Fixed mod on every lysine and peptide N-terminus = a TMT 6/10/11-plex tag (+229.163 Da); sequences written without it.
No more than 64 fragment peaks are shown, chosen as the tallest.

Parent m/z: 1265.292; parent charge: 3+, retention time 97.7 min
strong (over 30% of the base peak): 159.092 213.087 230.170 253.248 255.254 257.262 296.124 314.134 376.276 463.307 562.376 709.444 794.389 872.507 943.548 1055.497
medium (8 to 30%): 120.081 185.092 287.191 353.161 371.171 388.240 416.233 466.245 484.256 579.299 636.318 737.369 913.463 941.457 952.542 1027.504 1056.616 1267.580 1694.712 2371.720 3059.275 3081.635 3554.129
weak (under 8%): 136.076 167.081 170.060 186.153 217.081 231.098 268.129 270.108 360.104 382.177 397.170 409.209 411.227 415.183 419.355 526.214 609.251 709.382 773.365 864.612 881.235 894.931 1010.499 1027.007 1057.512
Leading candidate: GEYGTGFNPDTPDTLPSWLTEDDLAYFVSK
Confidence: firm, 99%
PTMs: only the fixed ones; Chemical formula: C168[13C]8H255N35[15N]2O56; Monoisotopic mass: 3792.8452 Da; Cleavages seen: 15 of 29; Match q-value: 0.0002; Source protein: soluble epoxide hydrolase (KIW84_030581, A0A9D4XQU0); Species: Pisum sativum; Precursor neutral mass: 3792.854 Da
Peak annotations:
| m/z | ion |
|---|---|
| 120.081 | immonium F |
| 136.076 | immonium Y |
| 159.092 | immonium W |
| 167.081 | internal-PS-H2O |
| 185.092 | internal-PS |
| 213.087 | internal-PD |
| 217.081 | internal-DT |
| 230.170 | whole tag |
| 231.098 | internal-TE |
| 287.191 | b1 |
| 296.124 | internal-PDT-H2O |
| 314.134 | internal-PDT |
| 353.161 | internal-PSW-H2O |
| 360.104 | internal-EDD |
| 371.171 | internal-PSW |
| 376.276 | y1 |
| 382.177 | internal-AYF |
| 388.240 | a2 |
| 415.183 | internal-TPDT |
| 416.233 | b2 |
| 463.307 | y2 |
| 484.256 | internal-LPSW |
| 526.214 | internal-PDTPD |
| 562.376 | y3 |
| 579.299 | b3 |
| 636.318 | b4 |
| 709.444 | y4 |
| 737.369 | b5 |
| 794.389 | b6 |
| 872.507 | y5 |
| 913.463 | a7 |
| 941.457 | b7 |
| 943.548 | y6 |
| 1027.504 | a8 |
| 1055.497 | b8 |
| 1267.580 | b10 |

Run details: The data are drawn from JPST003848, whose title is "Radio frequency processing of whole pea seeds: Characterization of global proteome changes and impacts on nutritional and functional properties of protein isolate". organism=Lathyrus oleraceus subsp. oleraceus. Recorded for this sample: material: seed protein isolate. The digestion used trypsin. Instrument: Q Exactive.